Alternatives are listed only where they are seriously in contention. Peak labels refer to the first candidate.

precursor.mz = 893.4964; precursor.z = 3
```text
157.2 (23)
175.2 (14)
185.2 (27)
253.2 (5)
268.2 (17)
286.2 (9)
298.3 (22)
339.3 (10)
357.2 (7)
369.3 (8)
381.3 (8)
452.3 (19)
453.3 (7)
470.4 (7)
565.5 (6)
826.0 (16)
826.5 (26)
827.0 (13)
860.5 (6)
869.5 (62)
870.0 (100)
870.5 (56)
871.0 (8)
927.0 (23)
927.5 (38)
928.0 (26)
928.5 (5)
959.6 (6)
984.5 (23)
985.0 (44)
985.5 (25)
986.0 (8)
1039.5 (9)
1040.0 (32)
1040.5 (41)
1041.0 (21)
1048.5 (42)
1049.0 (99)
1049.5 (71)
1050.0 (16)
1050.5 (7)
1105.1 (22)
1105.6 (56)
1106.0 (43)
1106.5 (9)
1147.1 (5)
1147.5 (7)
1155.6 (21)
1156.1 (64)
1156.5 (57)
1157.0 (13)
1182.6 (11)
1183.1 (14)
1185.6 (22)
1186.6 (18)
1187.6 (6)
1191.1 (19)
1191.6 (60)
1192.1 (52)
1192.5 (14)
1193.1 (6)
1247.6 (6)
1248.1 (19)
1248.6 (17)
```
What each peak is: 157.2 a(2) or y(1)-H2O; 175.2 y(1); 185.2 b(2); 286.2 y(2)-H2O; 298.3 b(3); 369.3 b(4); 452.3 b(5)-H2O; 453.3 b(5)-H2O 13C; 565.5 b(6)-H2O; 826.0 y(15)^2; 826.5 b(8); 869.5 y(16)^2; 927.0 y(17)^2; 959.6 y(9); 985.0 y(18)^2; 1040.0 b(20)^2; 1049.0 y(19)^2; 1105.6 y(20)^2; 1156.1 y(21)^2; 1185.6 y(11); 1186.6 y(11) 13C; 1191.6 y(22)^2; 1248.1 y(23)^2
First choice: AIIATIQDDSPVLRPEVATSLALER
Probability: 99%
Mods: none
Formula: C117H200N32O39
Error: +0.9 ppm
Share of listed intensity explained: 43%
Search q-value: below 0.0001
From protein: Peptidase M16C associated (Tery_1179, Q116N7)
Protein positions: 894-918
Protein's organism: Trichodesmium erythraeum
Neutral mass: 2677.467 Da

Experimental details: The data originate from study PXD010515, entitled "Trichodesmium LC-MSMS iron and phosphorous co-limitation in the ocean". The biological source of the sample is Trichodesmium erythraeum IMS101. Digestion protease: trypsin. Which instrument? Orbitrap Fusion. Fragment tolerance: 0.5 m/z.